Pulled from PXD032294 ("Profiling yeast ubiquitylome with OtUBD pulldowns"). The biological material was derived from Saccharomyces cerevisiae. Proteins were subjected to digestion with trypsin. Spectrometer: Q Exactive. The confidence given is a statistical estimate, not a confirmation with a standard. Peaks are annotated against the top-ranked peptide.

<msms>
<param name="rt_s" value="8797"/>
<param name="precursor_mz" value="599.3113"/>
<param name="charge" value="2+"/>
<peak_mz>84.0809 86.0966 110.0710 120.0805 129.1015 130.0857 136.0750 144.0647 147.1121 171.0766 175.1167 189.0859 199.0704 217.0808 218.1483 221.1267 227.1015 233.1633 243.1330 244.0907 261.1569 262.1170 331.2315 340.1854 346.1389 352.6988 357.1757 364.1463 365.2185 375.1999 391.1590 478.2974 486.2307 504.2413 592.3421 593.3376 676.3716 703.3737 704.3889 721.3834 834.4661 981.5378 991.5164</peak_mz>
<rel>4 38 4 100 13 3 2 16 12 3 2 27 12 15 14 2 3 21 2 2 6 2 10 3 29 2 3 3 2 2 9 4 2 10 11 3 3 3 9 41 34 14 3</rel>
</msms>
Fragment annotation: 84.0809 [immonium K-17], 86.0966 [immonium L/I], 120.0805 [immonium F], 129.1015 [y_1-18], 130.0857 [y_1-17], 147.1121 [y_1], 189.0859 [a_2], 199.0704 [b_2-18], 217.0808 [b_2], 218.1483 [y_2], 233.1633 [int FI-28], 243.1330 [int IE], 244.0907 [int EN], 261.1569 [int FI], 262.1170 [int NF], 331.2315 [y_3], 346.1389 [b_3-18], 357.1757 [int IEN], 364.1463 [b_3], 375.1999 [int NFL], 391.1590 [int ENF], 478.2974 [y_4], 504.2413 [int FIEN], 592.3421 [y_5], 703.3737 [y_6-18], 721.3834 [y_6], 834.4661 [y_7], 981.5378 [y_8]
Peptide candidates:
#1 DTFIENFLAK	almost certain
PTMs: none | Monoisotopic mass: 1196.6077 Da | Precursor mass error: +0.3 ppm | Cleavages seen: 8 of 9 | Protein: Proteasome activator BLM10 (BLM10, P43583) | Location: 1697-1706 | Protein's organism: Saccharomyces cerevisiae | Observed mass: 1196.608 Da | Order taken from the database: D1-T2